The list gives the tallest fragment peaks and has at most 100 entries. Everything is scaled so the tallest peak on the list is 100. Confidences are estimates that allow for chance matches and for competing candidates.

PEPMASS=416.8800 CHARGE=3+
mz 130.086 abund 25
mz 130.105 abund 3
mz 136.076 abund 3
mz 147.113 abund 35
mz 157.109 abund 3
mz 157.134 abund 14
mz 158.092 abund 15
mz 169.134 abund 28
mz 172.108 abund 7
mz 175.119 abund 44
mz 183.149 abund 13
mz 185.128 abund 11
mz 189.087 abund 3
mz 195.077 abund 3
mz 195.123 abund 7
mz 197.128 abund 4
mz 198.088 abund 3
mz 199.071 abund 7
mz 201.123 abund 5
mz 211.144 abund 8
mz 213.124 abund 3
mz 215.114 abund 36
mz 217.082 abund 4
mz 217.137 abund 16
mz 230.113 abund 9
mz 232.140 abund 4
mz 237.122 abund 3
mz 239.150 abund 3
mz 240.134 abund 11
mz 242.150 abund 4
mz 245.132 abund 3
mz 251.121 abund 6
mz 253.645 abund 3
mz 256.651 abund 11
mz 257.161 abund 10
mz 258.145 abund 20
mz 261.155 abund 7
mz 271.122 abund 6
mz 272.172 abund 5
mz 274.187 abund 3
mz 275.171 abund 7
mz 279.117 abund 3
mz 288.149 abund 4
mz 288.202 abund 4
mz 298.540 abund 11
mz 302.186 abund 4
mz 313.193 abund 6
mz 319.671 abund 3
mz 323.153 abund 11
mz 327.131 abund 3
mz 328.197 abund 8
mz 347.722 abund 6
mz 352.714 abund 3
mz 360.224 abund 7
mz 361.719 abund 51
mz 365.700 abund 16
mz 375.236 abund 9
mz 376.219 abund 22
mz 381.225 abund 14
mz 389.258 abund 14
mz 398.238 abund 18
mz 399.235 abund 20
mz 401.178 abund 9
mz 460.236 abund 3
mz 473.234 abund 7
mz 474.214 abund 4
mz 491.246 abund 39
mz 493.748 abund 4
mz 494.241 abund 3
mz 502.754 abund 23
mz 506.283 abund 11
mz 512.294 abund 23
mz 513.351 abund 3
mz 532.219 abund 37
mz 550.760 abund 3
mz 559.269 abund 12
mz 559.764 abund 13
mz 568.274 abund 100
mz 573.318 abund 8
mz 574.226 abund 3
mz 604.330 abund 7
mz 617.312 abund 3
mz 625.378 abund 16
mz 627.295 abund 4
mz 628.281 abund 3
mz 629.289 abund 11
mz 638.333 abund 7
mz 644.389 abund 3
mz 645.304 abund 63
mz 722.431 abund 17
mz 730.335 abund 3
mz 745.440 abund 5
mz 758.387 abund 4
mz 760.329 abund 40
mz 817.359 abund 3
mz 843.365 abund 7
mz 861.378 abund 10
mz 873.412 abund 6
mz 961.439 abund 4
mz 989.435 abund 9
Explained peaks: y1 = 147.113; y2 = 275.171; y3 = 376.219; y4 = 491.246; y5 = 604.330; y8++ = 502.754; y9++ = 568.274; b2 = 245.132; b3++ = 201.123; b5 = 645.304; b5++ = 323.153; b6 = 758.387; b7 = 873.412; y1-NH3 = 130.086; y2-H2O = 257.161; y2-NH3 = 258.145; y4-H2O = 473.234; y4-NH3 = 474.214; y4-H2O++ = 237.122; y8-H2O++ = 493.748; y8-NH3++ = 494.241; y9-H2O++ = 559.269; y9-NH3++ = 559.764; b5-H2O = 627.295; b5-NH3 = 628.281; a2 = 217.137; int RQ(deam)D = 401.178; int MRQ(deam)D = 532.219
Peptide call: LMRQ(deam)DIDTQK
How sure: 98%
Formula: C51H89N15O19S; Error: +0.1 ppm; Bond coverage: 8 of 9; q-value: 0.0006; Protein match: DNA repair protein RAD50 (RAD50, Q92878); Location: 1003-1012; Species: Homo sapiens; Precursor neutral mass: 1247.618 Da; Order taken from the database: Q4-D5

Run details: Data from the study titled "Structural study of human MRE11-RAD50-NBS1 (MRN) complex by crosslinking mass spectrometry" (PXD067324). Species sampled: Homo sapiens. Sample details: material: purified recombinant MRN complex with ATM and DNA; strain: Expi293F (expression host); treatment: BS3 crosslinking with 80 bp dsDNA, ATP and ATM; extract: in-gel trypsin digest. Peptides were produced with trypsin as the protease. Spectra were acquired on Orbitrap Exploris 480. Fragments with a clear isotope pattern were recalculated as singly charged ions.